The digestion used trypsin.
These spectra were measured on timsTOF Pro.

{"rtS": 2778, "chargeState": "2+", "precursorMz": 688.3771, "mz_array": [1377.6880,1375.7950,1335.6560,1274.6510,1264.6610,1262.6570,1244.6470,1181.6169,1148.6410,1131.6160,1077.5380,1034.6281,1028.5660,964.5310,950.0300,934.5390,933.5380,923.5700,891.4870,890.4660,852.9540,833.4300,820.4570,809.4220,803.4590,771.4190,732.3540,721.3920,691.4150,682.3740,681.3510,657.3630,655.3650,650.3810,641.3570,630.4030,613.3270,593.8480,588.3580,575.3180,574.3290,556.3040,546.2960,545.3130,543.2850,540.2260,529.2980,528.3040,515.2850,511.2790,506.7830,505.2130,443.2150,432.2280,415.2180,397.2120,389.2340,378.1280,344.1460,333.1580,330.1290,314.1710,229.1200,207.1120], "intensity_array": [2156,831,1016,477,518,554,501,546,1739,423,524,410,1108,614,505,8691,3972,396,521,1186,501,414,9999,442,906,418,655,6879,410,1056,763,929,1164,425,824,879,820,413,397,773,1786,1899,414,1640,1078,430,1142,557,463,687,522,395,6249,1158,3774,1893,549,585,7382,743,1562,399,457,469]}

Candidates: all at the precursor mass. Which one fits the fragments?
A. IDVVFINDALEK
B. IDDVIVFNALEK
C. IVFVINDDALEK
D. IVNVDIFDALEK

Result: B, IDDVIVFNALEK.

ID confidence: firm
Peak assignments: 229.1200 is b2; 314.1710 is internal ALE; 330.1290 is internal DDV; 333.1580 is internal FNA; 344.1460 is b3; 389.2340 is y3; 415.2180 is a4; 432.2280 is internal VFNA; 443.2150 is b4; 528.3040 is a5; 556.3040 is b5; 574.3290 is y5; 655.3650 is b6; 721.3920 is y6; 820.4570 is y7; 933.5380 is y8; 1244.6470 is y11-H2O; 1262.6570 is y11